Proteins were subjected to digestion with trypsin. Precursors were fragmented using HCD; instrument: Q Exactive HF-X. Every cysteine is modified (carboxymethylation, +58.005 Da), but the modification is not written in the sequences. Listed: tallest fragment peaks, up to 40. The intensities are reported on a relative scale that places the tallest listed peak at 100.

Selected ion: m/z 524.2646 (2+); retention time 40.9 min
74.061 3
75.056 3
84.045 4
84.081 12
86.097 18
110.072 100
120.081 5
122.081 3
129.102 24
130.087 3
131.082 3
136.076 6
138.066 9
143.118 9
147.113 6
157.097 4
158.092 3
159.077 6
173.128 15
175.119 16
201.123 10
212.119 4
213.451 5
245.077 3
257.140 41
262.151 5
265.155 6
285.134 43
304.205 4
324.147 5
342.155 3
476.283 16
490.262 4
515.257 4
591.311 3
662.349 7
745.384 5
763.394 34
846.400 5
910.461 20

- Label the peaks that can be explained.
  y1 = 175.119, y4 = 476.283, y5 = 591.311, y6 = 662.349, y7 = 763.394, y8 = 910.461, b2 = 285.134, y1-NH3 = 158.092, y7-H2O = 745.384, a2 = 257.140, prec-H2O^2+ = 515.257, imm. T = 74.061, imm. L/I = 86.097, imm. H = 110.072, imm. F = 120.081

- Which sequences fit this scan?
  HFTADSTLR (99%)

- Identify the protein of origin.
  Bassoon presynaptic cytomatrix protein (BSN, F6T4B8, Callithrix jacchus), residues 2832 to 2840.

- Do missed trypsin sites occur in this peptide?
  It has none.

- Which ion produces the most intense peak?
  The peak at m/z 110.072 belongs to imm. H, i.e. the immonium ion of histidine.